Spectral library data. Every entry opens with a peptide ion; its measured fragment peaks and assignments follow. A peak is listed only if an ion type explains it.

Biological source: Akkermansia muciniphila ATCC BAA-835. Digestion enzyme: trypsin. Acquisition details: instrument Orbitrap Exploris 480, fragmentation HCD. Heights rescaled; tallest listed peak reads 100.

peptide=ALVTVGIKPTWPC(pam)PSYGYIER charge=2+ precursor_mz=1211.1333
175.12  14 y1
185.13  11 b2
201.12  5 internal VT
258.14  5 internal TVG
284.20  11 b3
367.23  26 b4-H2O
371.23  10 internal TVGI
385.24  22 b4
466.30  24 b5-H2O
484.31  7 b5
513.34  5 a6
523.32  26 b6-H2O
541.33  36 b6
626.43  8 a7
636.41  17 b7-H2O
654.42  16 b7
820.39  4 y13(2+)
884.43  24 y14(2+)
969.49  13 y16(2+)
984.47  14 y8
1019.02  6 y17(2+)
1019.52  9 y17(2+) M+1
1069.56  8 y18(2+)
1158.54  4 y9
1166.71  7 b11
1175.60  4 y20(2+)
1202.12  9 parent-H2O(2+)
1202.63  24 parent-NH3(2+)
1255.57  44 y10
1441.66  10 y11
1542.70  5 y12
1639.76  100 y13
1767.86  17 y14
1937.97  8 y16
Estimated probability: 90%

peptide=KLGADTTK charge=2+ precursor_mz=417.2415
129.10  45 y1-H2O
130.09  7 y1-NH3
147.11  12 y1
248.16  4 y2
335.67  4 b7-NH3(2+)
344.19  21 b7(2+)
349.21  6 y3
485.28  3 b5
592.29  31 y6
670.34  100 b7-NH3
687.37  14 b7
705.38  30 y7
Estimated probability: 95%

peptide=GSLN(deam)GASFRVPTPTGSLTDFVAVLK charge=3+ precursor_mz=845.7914
120.08  38 Imm-F
129.10  54 y1-H2O
147.11  20 y1
171.11  24 internal VA
199.11  21 internal PT
240.13  49 b3-H2O
260.20  27 y2
286.14  50 internal LN(deam)G
359.26  16 y3
430.30  23 y4
674.38  59 y13(2+)
676.45  22 y6
693.86  25 b14(2+)
791.47  19 y7
892.52  61 y8
962.50  17 a10
974.54  24 y18(2+)
990.50  29 b10
1009.55  15 y19-NH3(2+)
1018.07  51 y19(2+)
1053.59  26 y20(2+)
1054.08  37 y20(2+) M+1
1073.57  19 y21-NH3(2+)
1082.10  35 y21(2+)
1092.63  17 y10
1130.59  27 y22-H2O(2+)
1139.61  100 y22(2+)
1149.64  42 y11
1170.59  16 b12-H2O
1188.60  48 b12
1250.70  19 y12
1347.75  25 y13
Estimated probability: 85%